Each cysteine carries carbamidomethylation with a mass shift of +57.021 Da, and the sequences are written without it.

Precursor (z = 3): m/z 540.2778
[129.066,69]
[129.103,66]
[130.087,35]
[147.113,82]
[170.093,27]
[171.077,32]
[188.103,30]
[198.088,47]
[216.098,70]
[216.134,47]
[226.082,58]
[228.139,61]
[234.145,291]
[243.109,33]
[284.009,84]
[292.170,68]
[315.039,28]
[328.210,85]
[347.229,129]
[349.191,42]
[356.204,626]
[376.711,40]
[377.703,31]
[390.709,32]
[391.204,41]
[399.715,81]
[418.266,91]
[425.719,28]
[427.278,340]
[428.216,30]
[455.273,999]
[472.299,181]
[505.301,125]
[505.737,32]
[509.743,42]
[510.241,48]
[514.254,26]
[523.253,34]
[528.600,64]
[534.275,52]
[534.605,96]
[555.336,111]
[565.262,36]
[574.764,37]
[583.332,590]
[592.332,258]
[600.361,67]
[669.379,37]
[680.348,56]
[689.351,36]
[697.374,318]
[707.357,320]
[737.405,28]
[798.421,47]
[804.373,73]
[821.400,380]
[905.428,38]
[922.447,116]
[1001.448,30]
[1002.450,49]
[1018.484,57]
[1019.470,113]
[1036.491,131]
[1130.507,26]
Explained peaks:
y(1)	147.113
y(2)	234.145
y(3)	347.229
y(4)	418.266
y(5)	505.301
y(6)	592.332
y(7)	707.357
y(8)	821.400
y(9)	922.447
y(10)	1036.491
b(4)	356.204
b(5)	455.273
b(5)^2+	228.139
b(6)	583.332
b(6)^2+	292.170
b(7)	697.374
b(7)^2+	349.191
b(8)	798.421
b(8)^2+	399.715
b(10)^2+	514.254
y(1)-H2O	129.103
y(1)-NH3	130.087
y(2)-H2O	216.134
y(7)-H2O	689.351
y(8)-NH3	804.373
y(9)-NH3	905.428
y(10)-H2O	1018.484
y(10)-NH3	1019.470
y(10)-H2O^2+	509.743
y(10)-NH3^2+	510.241
b(4)-NH3^2+	170.093
b(7)-NH3	680.348
b(8)-H2O^2+	390.709
b(8)-NH3^2+	391.204
b(10)-NH3^2+	505.737
a(4)	328.210
a(5)	427.278
a(6)	555.336
a(7)	669.379
precursor-H2O^3+	534.275
precursor-NH3^3+	534.605
internal AG	129.066
internal NT-CO	188.103
internal NT-H2O	198.088
internal NT	216.098
internal QN	243.109
Shortlist:
* RAGAVQNTNDSSALSK	almost certain
Matched intensity: 88% | Backbone bonds with an ion: 12 of 15 | Organism: Homo sapiens | Precursor neutral mass: 1617.812 Da | Order taken from the database: R1-A4

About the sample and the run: Organism of origin: Homo sapiens. Digested with trypsin. Fragmentation method: HCD.